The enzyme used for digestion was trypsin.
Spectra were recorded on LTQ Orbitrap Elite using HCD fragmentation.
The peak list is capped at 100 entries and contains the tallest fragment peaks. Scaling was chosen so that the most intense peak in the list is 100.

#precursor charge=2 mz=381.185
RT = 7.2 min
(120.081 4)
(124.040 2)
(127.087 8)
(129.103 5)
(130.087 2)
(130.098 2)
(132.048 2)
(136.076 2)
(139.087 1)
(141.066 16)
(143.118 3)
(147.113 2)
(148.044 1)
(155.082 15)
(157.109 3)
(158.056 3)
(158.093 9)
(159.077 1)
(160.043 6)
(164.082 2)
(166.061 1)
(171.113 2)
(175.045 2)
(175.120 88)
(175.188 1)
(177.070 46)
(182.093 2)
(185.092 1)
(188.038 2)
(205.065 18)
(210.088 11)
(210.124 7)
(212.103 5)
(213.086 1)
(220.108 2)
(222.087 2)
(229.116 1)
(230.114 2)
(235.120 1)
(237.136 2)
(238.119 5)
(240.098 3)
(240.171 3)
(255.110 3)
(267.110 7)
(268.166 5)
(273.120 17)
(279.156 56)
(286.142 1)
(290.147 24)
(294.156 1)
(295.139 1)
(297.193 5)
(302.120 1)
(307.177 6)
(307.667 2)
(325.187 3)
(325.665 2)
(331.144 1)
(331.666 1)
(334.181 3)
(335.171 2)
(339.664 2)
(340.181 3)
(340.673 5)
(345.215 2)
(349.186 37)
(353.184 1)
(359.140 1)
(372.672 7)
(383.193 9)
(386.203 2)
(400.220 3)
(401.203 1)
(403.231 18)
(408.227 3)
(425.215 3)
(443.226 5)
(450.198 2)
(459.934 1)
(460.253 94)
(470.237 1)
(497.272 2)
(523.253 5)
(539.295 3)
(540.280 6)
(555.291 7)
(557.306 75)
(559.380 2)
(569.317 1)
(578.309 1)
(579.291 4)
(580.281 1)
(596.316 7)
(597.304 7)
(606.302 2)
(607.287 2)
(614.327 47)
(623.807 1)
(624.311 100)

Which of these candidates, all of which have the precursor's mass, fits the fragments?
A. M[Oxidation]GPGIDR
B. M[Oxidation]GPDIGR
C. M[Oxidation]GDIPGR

A, i.e. M[Oxidation]GPGIDR. Matched ions (b and y): 11 for A, 8 for B and 6 for C.

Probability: 99%
Matched peaks: y4 460.253 | y1 175.120 | y5 557.306 | y5^2 279.156 | y6 614.327 | a2 177.070 | precursor-CH4SO^2 349.186 | y2 290.147 | y3 403.231 | b2 205.065 | y2-NH3 273.120 | b2-CH4SO 141.066 | int(GP) 155.082 | int(PGID) 383.193 | y1-NH3 158.093 | int(GP-CO) 127.087 | precursor-NH3^2 372.672 | y6-NH3 597.304 | y6-H2O 596.316 | y5-NH3 540.280 | int(GPG) 212.103 | int(PGI) 268.166 | b3-CH4SO 238.119 | b6-CH4SO 523.253 | y4-NH3 443.226 | int(GI-CO) 143.118 | y5-H2O 539.295 | y1-H2O 157.109 | int(GPGI) 325.187 | b5-CH4SO 408.227 | y6^2 307.667 | int(GI) 171.113 | y3-NH3 386.203 | b4 359.140 | int(GID) 286.142 | b4-CH4SO 295.139 | b3 302.120 | a4 331.144